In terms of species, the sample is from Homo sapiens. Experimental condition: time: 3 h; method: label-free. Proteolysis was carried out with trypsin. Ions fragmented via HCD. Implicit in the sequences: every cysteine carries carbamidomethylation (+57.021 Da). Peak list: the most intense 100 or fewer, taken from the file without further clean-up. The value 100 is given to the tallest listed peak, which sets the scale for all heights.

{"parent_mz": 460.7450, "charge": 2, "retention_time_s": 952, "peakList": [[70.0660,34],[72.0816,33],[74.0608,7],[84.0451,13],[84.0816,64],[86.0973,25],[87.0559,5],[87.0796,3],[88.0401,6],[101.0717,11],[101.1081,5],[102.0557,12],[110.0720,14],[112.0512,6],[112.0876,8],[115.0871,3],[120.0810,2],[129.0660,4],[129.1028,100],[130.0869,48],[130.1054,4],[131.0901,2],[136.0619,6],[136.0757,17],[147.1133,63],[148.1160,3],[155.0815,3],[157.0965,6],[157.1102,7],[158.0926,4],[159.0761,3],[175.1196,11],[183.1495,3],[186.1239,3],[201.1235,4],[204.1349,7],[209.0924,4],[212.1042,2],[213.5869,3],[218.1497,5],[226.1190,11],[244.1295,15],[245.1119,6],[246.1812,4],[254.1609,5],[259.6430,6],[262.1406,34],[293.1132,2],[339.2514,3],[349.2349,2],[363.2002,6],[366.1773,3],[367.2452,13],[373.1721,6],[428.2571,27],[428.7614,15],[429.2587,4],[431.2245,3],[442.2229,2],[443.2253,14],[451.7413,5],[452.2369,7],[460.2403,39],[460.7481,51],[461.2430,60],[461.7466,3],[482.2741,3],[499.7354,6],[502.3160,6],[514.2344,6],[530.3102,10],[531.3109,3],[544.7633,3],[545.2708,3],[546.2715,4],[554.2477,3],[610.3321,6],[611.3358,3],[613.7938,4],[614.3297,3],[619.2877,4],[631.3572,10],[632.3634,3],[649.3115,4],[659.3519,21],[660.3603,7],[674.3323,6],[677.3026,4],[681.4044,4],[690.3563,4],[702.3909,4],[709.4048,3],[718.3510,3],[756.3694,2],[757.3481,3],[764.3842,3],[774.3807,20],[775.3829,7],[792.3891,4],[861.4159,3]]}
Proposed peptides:
1. RPIYEDK, firm
PTMs: none | Elemental formula: C41H65N11O13 | Share of listed intensity explained: 59% | Backbone bonds with an ion: 6 of 6 | Stretches of unproven order: none
Fragment annotation: 70.07 -> Imm-P, 84.05 -> Imm-E-H2O, 84.08 -> Imm-K-NH3, 86.10 -> Imm-L/I, 88.04 -> Imm-D, 101.11 -> Imm-K, 102.06 -> Imm-E, 112.09 -> Imm-R-NH3, 129.10 -> y1-H2O+, 130.09 -> y1-NH3+, 130.11 -> y1-H2O+ iso1, 131.09 -> y1-NH3+ iso1, 136.08 -> Imm-Y, 147.11 -> y1+, 148.12 -> y1+ iso1, 244.13 -> y2-H2O+, 245.11 -> y2-NH3+, 254.16 -> b2+, 262.14 -> y2+, 339.25 -> a3+, 349.23 -> b3-H2O+, 367.25 -> b3+, 373.17 -> y3-H2O+, 451.74 -> p-H2O++, 452.24 -> p-NH3++, 460.75 -> p++, 502.32 -> a4+, 530.31 -> b4+, 531.31 -> b4+ iso1, 554.25 -> y4+, 631.36 -> a5+, 632.36 -> a5+ iso1, 659.35 -> b5+, 660.36 -> b5+ iso1, 756.37 -> b6-H2O+, 757.35 -> b6-NH3+, 764.38 -> y6+, 774.38 -> b6+, 775.38 -> b6+ iso1